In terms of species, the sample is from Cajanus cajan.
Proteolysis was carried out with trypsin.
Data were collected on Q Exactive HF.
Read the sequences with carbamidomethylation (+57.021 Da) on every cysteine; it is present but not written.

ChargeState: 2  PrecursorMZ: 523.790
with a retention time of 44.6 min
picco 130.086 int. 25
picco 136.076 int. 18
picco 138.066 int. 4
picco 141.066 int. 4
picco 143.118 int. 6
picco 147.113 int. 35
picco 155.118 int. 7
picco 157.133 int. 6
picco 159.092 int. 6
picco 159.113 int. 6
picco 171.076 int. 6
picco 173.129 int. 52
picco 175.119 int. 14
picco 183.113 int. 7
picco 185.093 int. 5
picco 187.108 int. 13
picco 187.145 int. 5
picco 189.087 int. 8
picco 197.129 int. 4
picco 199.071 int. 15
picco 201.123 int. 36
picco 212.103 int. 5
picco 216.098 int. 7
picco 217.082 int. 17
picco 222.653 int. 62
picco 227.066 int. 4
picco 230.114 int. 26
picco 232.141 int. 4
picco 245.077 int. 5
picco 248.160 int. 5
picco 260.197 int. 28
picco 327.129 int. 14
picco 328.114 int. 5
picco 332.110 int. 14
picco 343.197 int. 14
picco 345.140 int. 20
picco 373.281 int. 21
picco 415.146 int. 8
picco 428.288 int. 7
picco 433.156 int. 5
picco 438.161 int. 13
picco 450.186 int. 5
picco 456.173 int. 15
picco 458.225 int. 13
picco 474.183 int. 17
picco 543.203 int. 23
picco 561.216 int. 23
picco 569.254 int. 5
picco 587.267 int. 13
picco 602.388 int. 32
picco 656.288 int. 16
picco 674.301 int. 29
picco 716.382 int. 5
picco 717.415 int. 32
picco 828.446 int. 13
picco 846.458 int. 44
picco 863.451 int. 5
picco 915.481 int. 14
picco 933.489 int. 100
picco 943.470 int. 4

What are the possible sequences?
LSEDTQIIK
Estimated probability: 99%

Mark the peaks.
- y8, 933.489
- a2, 173.129
- y7, 846.458
- b2, 201.123
- y1, 147.113
- y5, 602.388
- y6, 717.415
- b6, 674.301
- y2, 260.197
- int. TQ, 230.114
- y1-NH3, 130.086
- y3, 373.281
- int. DTQ, 345.140
- int. SE, 217.082
- int. EDTQ, 474.183
- b6-H2O, 656.288
- int. SE-H2O, 199.071
- int. DTQ-H2O, 327.129
- y8-H2O, 915.481
- int. TQI, 343.197
- int. SED, 332.110
- int. DTQI, 458.225
- y7-H2O, 828.446
- int. SE-CO, 189.087
- b2-H2O, 183.113
- int. ED, 245.077
- int. TQ-H2O, 212.103
- int. SEDT, 433.156
- int. ED-H2O, 227.066

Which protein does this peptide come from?
ABC transporter B family member 27 (KK1_002959, A0A151SPJ5), residues 169 to 177.